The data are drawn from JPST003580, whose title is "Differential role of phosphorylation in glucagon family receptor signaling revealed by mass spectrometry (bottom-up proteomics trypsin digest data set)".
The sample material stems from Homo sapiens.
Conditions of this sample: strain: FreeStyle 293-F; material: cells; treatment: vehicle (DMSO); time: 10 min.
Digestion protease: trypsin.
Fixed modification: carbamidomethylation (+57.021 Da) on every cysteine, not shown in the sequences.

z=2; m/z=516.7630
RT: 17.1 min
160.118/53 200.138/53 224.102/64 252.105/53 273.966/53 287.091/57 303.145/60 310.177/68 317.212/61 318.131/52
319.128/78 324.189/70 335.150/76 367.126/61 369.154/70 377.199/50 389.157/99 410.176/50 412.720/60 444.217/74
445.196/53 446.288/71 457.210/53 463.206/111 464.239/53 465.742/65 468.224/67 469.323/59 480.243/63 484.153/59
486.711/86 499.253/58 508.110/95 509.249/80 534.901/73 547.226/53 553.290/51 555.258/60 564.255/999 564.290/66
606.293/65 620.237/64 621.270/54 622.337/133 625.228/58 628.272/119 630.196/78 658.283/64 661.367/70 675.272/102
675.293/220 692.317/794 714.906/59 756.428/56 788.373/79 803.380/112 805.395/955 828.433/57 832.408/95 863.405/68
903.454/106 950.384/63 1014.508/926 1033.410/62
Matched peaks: y2 +CR = 335.150, y3 +Q = 463.206, y4 +T = 564.255, y5 +Q = 692.317, y6 +L = 805.395, y3-H2O = 445.196, y4-NH3 = 547.226, y5-NH3 = 675.293, y6-NH3 = 788.373, y7-NH3++ = 444.217, b3-NH3 = 324.189, b5-NH3 = 553.290, a2 = 200.138
Candidate sequences:
- QVLQTQCR 0.99
PTMs: only the fixed ones
Molecular formula: C41H73N15O14S
Calculated mass: 1031.5182 Da
Precursor error: -6.5 ppm
Cleavages seen: 5 of 7
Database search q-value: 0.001
Species: Homo sapiens
Precursor neutral mass: 1031.511 Da
Stretches of unproven order: Q1-V2, C7-R8